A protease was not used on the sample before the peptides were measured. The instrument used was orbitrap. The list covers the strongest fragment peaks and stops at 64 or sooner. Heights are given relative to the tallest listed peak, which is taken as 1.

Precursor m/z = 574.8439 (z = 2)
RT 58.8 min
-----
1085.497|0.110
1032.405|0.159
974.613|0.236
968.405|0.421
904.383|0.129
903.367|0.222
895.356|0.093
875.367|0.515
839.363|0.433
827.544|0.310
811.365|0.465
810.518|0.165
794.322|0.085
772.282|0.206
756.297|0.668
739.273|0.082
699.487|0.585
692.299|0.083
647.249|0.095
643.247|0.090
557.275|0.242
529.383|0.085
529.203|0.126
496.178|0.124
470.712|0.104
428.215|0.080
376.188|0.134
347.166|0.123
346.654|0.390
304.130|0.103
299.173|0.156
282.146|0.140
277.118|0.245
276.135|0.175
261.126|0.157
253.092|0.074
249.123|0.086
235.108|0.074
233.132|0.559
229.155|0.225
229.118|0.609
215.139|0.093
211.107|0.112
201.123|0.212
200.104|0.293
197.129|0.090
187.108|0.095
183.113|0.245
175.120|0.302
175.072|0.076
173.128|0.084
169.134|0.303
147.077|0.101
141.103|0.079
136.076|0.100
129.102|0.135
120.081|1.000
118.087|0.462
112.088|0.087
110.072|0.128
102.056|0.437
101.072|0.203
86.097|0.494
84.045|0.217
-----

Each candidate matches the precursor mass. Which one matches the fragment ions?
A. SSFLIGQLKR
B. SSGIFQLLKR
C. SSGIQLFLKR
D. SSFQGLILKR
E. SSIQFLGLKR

D, SSFQGLILKR. How many b and y ions does each candidate match? 4 for A, 4 for B, 3 for C, 6 for D and 3 for E.

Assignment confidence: confident, 99%
Peak identities: Imm-Q-NH3 (84.045); Imm-L/I (86.097); Imm-Q (101.072); Imm-R-NH3 (112.088); Imm-F (120.081); a2 (147.077); b2 (175.072); y1 (175.120); QGL internal (299.173); b3-H2O (304.130); y4 (529.383); y6 (699.487); y7-NH3 (810.518); y7 (827.544); y8 (974.613)